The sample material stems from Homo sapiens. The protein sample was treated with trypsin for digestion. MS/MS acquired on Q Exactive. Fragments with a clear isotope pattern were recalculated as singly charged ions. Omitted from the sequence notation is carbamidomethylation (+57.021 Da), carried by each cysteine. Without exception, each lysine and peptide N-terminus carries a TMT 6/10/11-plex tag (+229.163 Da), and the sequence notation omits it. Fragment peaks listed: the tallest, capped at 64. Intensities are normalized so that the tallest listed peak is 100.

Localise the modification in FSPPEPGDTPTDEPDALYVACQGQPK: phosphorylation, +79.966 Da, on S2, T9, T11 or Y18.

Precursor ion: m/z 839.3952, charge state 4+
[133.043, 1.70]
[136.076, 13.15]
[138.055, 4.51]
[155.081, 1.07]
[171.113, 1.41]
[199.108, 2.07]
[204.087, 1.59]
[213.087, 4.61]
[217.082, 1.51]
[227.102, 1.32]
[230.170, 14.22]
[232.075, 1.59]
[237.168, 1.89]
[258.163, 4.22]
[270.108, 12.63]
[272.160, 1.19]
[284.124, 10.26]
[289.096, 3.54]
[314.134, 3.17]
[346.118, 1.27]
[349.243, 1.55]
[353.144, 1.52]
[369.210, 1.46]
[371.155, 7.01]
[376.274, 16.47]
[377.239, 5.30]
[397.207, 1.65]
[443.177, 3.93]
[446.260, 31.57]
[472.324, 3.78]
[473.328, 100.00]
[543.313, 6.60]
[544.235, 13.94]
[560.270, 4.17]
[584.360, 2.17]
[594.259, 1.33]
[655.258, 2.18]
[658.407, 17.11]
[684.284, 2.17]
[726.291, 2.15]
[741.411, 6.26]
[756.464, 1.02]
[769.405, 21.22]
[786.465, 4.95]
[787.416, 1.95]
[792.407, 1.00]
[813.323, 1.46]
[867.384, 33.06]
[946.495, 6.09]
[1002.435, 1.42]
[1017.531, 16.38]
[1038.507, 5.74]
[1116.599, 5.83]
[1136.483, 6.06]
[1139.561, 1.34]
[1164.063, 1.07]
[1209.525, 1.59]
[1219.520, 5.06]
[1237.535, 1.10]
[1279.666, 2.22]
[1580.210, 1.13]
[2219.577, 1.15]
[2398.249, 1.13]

The site turns out to be S2: FS(+79.97)PPEPGDTPTDEPDALYVACQGQPK. Ion evidence (b2 at 544.235, b5 at 867.384 and b8 at 1136.483) fits S2, not T9. Modification at S2 explains b2 at 544.235, b5 at 867.384 and b8 at 1136.483; modification at T11 does not. The ion evidence from b2 at 544.235, b5 at 867.384 and b8 at 1136.483 matches a modified S2 and not a modification on Y18.

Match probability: 99%
Annotated peaks: 133.043 imm. C(cam); 136.076 imm. Y; 155.081 internal-PG; 171.113 internal-VA; 199.108 internal-TP; 213.087 internal-PD; 217.082 internal-DT; 227.102 internal-PE; 230.170 tag ion; 232.075 internal-AC; 237.168 y2 2+; 270.108 internal-PGD; 284.124 internal-EPG; 289.096 internal-CQ; 314.134 internal-DTP; 346.118 internal-CQG; 349.243 a1; 371.155 internal-PGDT; 376.274 y1; 377.239 b1; 397.207 internal-PDAL; 443.177 internal-PTDE; 446.260 b2-H3PO4; 473.328 y2; 543.313 b3-H3PO4; 544.235 b2; 560.270 internal-PDALY; 584.360 y3-NH3; 655.258 internal-PTDEPD; 658.407 y4; 769.405 b5-H3PO4; 786.465 y5; 867.384 b5; 946.495 y6; 1017.531 y7; 1038.507 b8-H3PO4; 1116.599 y8; 1136.483 b8; 1139.561 b9-H3PO4; 1219.520 b9-H2O; 1237.535 b9; 1279.666 y9